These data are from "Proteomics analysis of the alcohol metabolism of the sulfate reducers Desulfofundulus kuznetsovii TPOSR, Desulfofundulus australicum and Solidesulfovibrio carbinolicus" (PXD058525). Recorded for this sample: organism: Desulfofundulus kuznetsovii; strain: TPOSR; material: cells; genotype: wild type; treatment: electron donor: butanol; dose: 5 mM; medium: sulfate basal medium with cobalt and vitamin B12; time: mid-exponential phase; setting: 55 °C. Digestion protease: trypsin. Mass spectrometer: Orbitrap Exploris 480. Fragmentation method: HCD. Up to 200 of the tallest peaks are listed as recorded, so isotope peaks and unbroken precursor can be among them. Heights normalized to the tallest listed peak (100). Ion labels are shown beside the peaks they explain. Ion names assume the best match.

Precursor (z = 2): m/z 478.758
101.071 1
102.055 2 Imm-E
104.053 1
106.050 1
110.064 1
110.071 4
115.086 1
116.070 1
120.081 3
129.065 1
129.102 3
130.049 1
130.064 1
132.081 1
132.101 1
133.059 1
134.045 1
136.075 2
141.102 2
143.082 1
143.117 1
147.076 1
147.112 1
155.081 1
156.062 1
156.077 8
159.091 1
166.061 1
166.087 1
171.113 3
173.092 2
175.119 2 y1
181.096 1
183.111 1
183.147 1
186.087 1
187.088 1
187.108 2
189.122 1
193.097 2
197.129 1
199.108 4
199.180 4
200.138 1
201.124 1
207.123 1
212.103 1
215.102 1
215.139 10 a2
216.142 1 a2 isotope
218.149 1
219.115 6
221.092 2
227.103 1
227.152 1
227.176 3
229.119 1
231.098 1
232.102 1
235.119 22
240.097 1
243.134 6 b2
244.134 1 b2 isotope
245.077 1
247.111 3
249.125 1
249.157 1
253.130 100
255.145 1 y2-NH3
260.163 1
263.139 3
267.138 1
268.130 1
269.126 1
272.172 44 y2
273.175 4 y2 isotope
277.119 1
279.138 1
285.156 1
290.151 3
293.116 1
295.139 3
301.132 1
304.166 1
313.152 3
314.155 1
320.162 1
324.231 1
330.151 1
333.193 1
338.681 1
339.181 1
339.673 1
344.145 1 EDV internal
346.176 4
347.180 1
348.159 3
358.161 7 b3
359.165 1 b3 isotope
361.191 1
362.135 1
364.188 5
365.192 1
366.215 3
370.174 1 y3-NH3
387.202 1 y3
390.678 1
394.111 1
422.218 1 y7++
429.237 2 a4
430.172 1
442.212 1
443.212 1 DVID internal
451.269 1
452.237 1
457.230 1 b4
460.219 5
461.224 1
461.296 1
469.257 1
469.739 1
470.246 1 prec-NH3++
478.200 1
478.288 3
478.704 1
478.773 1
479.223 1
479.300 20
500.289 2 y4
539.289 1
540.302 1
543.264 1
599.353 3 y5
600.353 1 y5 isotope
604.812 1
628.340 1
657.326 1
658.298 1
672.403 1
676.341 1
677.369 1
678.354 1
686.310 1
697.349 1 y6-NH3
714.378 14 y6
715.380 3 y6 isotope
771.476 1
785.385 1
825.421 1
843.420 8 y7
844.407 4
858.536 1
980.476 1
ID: IEDVIDPR (99%)
PTMs: none
Molecular formula: C41H69N11O15
Calculated mass: 955.4975 Da
Matched intensity: 28%
Backbone bonds with an ion: 7 of 7
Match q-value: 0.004
Peptide ends: one end was not made by the enzyme
Order not fixed by the main ion series: none